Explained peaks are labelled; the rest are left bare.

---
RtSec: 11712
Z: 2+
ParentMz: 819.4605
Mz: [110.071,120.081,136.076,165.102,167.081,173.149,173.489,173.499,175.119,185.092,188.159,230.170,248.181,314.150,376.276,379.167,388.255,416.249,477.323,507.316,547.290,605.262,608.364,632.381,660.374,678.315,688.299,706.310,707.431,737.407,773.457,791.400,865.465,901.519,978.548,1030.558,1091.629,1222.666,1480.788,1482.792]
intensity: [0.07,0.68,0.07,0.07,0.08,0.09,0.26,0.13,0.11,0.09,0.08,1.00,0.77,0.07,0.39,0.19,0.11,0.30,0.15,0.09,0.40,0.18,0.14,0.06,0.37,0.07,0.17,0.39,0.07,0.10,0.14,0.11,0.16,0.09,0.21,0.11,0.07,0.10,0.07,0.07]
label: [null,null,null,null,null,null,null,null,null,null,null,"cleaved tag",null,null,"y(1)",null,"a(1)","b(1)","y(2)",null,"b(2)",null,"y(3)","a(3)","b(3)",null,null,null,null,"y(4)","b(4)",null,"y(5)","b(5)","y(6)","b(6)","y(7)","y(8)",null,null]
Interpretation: [TMT6plex]-WMIIQEMTK[TMT6plex]
Match probability: 0.99
Calculated mass: 1636.9087 Da; Bonds covered: 8 of 8; Measured neutral mass: 1636.906 Da; Residues whose order the peaks leave open: none

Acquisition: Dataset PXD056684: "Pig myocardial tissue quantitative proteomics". This sample is of Sus scrofa domesticus origin. The sample: strain: Large White; material: myocardial tissue. Proteins were proteolysed with trypsin. For these measurements the instrument was Orbitrap Fusion and fragmentation was done by HCD.